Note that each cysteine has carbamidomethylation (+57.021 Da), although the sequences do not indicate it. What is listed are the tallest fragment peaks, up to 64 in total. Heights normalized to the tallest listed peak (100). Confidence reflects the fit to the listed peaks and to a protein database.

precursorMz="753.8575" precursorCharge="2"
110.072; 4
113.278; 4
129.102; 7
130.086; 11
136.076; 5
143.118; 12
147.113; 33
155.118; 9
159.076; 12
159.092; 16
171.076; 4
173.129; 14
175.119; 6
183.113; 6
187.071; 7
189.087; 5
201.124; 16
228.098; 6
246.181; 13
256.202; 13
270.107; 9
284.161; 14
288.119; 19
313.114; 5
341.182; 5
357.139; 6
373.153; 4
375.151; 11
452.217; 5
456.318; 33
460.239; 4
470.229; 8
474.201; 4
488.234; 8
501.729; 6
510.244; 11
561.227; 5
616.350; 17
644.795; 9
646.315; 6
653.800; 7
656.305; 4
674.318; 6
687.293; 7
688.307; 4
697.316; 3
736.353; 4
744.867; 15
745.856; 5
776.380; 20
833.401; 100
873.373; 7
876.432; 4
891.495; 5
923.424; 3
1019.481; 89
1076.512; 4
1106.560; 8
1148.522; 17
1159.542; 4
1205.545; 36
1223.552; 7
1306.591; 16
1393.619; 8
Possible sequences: {"LSTGEWGCCPLVK": "high, 99%"}
Modified residues: only the fixed ones
Formula: C65H103N17O20S2
Calculated mass: 1505.7007 Da
Precursor mass error: -0.1 ppm
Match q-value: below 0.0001
Order not fixed by the main ion series: P10-L11
Fragment ions: [(129.102, "y(1)-H2O"), (130.086, "y(1)-NH3"), (147.113, "y(1)"), (159.076, "int(TG)"), (159.092, "Imm-W"), (171.076, "int(ST-H2O)"), (173.129, "a(2)"), (183.113, "b(2)-H2O"), (187.071, "int(GE)"), (189.087, "int(ST)"), (201.124, "b(2)"), (246.181, "y(2)"), (270.107, "int(TGE-H2O)"), (284.161, "b(3)-H2O"), (288.119, "int(TGE)"), (341.182, "b(4)-H2O"), (373.153, "int(GEW)"), (375.151, "int(STGE)"), (456.318, "y(4)"), (460.239, "a(5)"), (470.229, "b(5)-H2O"), (474.201, "int(TGEW)"), (488.234, "b(5)"), (501.729, "y(8)-NH3++"), (510.244, "y(8)++"), (616.350, "y(5)"), (644.795, "y(11)-H2O++"), (646.315, "a(6)"), (653.800, "y(11)++"), (656.305, "b(6)-H2O"), (674.318, "b(6)"), (688.307, "y(12)-H2O++"), (697.316, "y(12)++"), (776.380, "y(6)"), (833.401, "y(7)"), (1019.481, "y(8)"), (1148.522, "y(9)"), (1205.545, "y(10)"), (1306.591, "y(11)"), (1393.619, "y(12)")]

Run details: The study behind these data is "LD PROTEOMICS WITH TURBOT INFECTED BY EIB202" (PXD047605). Species: Scophthalmus maximus. The peptides result from digestion with trypsin. Fragmentation was carried out by HCD, with Q Exactive HF as the instrument.